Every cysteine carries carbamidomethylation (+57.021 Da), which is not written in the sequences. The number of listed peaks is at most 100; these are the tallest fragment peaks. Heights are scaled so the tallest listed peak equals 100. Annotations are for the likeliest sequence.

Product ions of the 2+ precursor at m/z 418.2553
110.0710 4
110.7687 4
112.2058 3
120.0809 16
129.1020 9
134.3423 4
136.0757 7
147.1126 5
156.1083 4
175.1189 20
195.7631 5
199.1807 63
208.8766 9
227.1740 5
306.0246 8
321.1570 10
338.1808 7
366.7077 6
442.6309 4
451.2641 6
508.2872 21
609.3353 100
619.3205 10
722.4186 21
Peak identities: 609.3353 = y5 | 199.1807 = a2 | 722.4186 = y6 | 508.2872 = y4 | 175.1189 = y1 | 321.1570 = y2-17 | 338.1808 = y2 | 136.0757 = immonium Y | 451.2641 = y3 | 227.1740 = b2
Candidate peptides:
- LLTGLYR | 99%
PTMs: none | Molecular formula: C39H66N10O10 | Precursor mass error: -0.3 ppm | Backbone bonds with an ion: 6 of 6 | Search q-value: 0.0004 | From protein: Signal recognition particle receptor subunit beta (SRPRB, Q9Y5M8) | Position in protein: 84-90 | Species: Homo sapiens | Order not shown by the fragments: none

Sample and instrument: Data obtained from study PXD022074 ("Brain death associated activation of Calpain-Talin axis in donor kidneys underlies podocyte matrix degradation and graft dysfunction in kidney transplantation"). The analysed material came from Homo sapiens. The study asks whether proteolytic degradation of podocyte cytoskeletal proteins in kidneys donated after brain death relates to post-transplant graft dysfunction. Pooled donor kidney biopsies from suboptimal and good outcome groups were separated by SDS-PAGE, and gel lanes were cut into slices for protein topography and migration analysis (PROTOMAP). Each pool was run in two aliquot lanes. Sample details: run type: fraction series; material: kidney cortex biopsy, pooled; fraction: gel slice 18. The digesting enzyme was trypsin. The experiment used Q Exactive HF as its mass spectrometer.